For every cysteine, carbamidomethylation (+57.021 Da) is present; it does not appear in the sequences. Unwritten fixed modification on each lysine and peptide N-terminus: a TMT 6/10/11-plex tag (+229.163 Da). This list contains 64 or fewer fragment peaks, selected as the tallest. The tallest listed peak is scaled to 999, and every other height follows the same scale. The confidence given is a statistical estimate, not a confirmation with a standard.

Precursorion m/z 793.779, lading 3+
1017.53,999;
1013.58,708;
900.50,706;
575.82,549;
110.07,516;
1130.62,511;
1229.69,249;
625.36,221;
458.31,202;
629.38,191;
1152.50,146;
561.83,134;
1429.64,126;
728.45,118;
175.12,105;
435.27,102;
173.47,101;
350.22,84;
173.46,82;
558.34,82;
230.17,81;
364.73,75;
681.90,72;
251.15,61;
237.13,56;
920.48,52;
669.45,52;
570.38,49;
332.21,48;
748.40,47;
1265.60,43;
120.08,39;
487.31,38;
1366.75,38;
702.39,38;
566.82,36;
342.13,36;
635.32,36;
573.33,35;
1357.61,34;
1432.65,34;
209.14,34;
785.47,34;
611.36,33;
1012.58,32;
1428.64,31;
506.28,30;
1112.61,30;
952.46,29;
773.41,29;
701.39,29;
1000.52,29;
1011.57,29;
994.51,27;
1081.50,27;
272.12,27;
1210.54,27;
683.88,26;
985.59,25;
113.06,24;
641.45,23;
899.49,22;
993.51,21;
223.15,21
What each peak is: y1 (175.12), y4 (458.31), y5 (573.33), y7 (773.41), y8 (920.48), y9 (1017.53), y10 (1130.62), y11 (1229.69), y12 (1366.75), y12²⁺ (683.88), b3 (487.31), b4 (558.34), b5 (629.38), b6 (728.45), b7 (785.47), b8 (900.50), b9 (1013.58), b10²⁺ (575.82), b11²⁺ (625.36), b12²⁺ (681.90), y10-H2O (1112.61), b10-H2O²⁺ (566.82), a9 (985.59), int. HV-CO (209.14), int. LH-CO (223.15), int. HV (237.13), int. LH (251.15), int. VGD (272.12), int. LHV (350.22), imm. H (110.07), imm. F (120.08), tag ion (230.17)
Interpretation: ASVAAVGDLHVLPFAEDLGLR (prob. 0.99)
PTMs: only the fixed ones; Molecular formula: C105[13C]4H176N27[15N]O31; Calculated monoisotopic mass: 2378.3161 Da; Matched intensity: 79%; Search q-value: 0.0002; Taxon: Chaetomium thermophilum; Measured neutral mass: 2378.315 Da; Stretches of unproven order: A1-V3, A15-E16, L18-L20

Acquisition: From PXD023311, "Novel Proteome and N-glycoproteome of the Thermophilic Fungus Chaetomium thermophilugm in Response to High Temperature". Taxonomy: Thermochaetoides thermophila. The sample: strain: CGMCC 3.17990; material: mycelium; medium: CCM medium; time: 3 days growth; temperature: 30, 50 and 55 °C mixed in one TMT set; fraction: 9. For digestion, trypsin was used. Mass spectrometer: Q Exactive Plus. Fragmentation method: HCD.